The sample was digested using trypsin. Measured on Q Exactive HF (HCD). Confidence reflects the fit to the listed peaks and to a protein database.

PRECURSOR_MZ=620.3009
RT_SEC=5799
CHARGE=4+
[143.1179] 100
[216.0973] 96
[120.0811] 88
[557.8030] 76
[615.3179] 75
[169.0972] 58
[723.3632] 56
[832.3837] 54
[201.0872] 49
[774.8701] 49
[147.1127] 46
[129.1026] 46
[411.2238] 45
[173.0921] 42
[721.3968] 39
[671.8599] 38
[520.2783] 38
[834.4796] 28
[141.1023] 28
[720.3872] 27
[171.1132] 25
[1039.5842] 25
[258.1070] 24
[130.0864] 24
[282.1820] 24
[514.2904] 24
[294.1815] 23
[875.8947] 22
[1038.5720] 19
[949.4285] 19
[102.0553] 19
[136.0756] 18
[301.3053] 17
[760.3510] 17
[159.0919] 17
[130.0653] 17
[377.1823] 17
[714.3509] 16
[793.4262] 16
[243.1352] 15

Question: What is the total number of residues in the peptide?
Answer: Residues: 22.

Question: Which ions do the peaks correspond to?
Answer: 147.1127 [y1], 514.2904 [y8^2], 557.8030 [y9^2], 615.3179 [y10^2], 671.8599 [y11^2], 723.3632 [y12^2], 774.8701 [y13^2], 832.3837 [y14^2], 875.8947 [y15^2], 949.4285 [y16^2], 171.1132 [b2], 129.1026 [y1-H2O], 130.0864 [y1-NH3], 714.3509 [y12-H2O^2], 143.1179 [a2], 141.1023 [PA-CO internal], 169.0972 [PA internal], 243.1352 [LE internal], 282.1820 [LPA internal], 411.2238 [PALE internal], 102.0553 [imm. E], 120.0811 [imm. F]

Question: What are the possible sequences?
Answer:
* GLPALEFSDCCLDSPHFRETLK, 0.99

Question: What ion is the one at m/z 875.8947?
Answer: That peak, m/z 875.8947, is y15^2: the last 15 residues (SDCCLDSPHFRETLK), charge 2+.

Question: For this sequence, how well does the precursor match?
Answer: Calculated m/z: 620.3003; error: +1.0 ppm.

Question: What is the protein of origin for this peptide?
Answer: Rho GTPase-activating protein 26 (Arhgap26, Q6ZQ82), residues 2 to 23.

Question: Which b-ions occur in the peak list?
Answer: b2.